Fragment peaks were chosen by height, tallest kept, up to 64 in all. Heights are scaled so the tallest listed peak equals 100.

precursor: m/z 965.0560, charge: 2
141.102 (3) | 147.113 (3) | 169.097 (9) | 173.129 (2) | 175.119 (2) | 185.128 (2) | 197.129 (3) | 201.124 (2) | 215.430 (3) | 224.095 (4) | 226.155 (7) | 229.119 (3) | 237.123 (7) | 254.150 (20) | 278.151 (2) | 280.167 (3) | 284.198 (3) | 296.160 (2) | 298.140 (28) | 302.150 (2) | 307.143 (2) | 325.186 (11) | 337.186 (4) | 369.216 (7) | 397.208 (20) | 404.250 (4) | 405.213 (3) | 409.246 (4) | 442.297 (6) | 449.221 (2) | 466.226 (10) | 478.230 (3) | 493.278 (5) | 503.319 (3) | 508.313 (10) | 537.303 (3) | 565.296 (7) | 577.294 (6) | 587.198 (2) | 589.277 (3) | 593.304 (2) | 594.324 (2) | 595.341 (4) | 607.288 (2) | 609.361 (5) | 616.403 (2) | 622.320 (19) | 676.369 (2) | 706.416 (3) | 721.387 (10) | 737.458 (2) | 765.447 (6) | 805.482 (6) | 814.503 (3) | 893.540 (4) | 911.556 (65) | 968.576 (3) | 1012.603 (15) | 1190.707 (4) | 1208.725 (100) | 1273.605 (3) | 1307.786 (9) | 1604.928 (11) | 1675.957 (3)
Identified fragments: 147.113: y1 +K | 404.250: y4 +SGL | 503.319: y5 +V | 616.403: y6 +L | 814.503: y8 +PT | 911.556: y9 +P | 1012.603: y10 +T | 1208.725: y12 +PV | 1307.786: y13 +V | 1604.928: y16 +PAE | 1675.957: y17 +A | 254.150: b2 +(+57.02)-VP | 325.186: b3 +A | 493.278: b5 +PA | 622.320: b6 +E | 721.387: b7 +V | 893.540: y9-18 | 1190.707: y12-18 | 226.155: a2 | 594.324: a6 | 141.102: int PA-28 | 169.097: int PA | 173.129: int VT-28 | 197.129: int VP | 201.124: int VT | 229.119: int EV | 278.151: int TPP-18 | 296.160: int TPP | 298.140: int PAE | 337.186: int PAPA | 397.208: int PAEV | 409.246: int PPTL | 466.226: int PAPAE | 508.313: int PPTLV | 565.296: int PAPAEV | 595.341: int PPTLVS
Interpretation: (+57.02)-VPAPAEVPVTPPTLVSGLK
Probability: 75%
Precursor neutral mass: 1928.097 Da

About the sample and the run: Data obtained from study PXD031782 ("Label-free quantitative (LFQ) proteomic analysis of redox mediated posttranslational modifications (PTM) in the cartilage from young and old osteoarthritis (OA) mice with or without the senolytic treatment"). In terms of species, the sample is from Mus musculus. Experimental condition: strain: C57BL/6; material: knee joint cartilage; health: osteoarthritis (anterior cruciate ligament transection). The digest was prepared with trypsin. Analysis was carried out on Q Exactive HF.